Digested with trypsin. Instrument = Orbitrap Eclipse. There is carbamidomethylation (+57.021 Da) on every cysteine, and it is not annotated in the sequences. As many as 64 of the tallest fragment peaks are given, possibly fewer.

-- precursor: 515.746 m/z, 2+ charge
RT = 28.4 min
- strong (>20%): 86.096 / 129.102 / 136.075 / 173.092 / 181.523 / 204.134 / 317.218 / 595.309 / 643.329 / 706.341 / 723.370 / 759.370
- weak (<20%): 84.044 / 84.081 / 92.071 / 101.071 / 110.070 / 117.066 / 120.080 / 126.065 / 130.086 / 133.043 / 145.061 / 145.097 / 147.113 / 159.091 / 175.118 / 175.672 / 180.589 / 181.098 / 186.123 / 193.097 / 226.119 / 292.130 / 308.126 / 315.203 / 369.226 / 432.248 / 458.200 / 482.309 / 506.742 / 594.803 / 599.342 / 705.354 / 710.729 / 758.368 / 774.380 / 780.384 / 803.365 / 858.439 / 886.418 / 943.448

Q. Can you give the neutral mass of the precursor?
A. That works out to 1029.477 Da: (m/z − 1.00728) × 2.

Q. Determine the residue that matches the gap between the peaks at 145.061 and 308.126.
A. gap=163.065; residue=tyrosine (Y); residue mass=163.063

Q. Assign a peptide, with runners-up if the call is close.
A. SGYQYDIGK
Assignment confidence: 0.99

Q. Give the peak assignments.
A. [(136.075, "imm. Y"), (595.309, "y5"), (86.096, "imm. L/I"), (723.370, "y6"), (706.341, "y6-NH3"), (317.218, "y3"), (204.134, "y2"), (129.102, "y1-H2O"), (101.071, "imm. Q"), (432.248, "y4"), (292.130, "internal YQ"), (705.354, "y6-H2O"), (84.081, "imm. K-NH3"), (506.742, "precursor-H2O 2+"), (147.113, "y1"), (145.061, "b2"), (943.448, "y8"), (117.066, "a2"), (186.123, "y2-H2O"), (130.086, "y1-NH3"), (84.044, "imm. Q-NH3"), (308.126, "b3")]

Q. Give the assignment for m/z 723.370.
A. Peak at m/z 723.370, assigned y6: the last 6 residues (QYDIGK), charge 1+.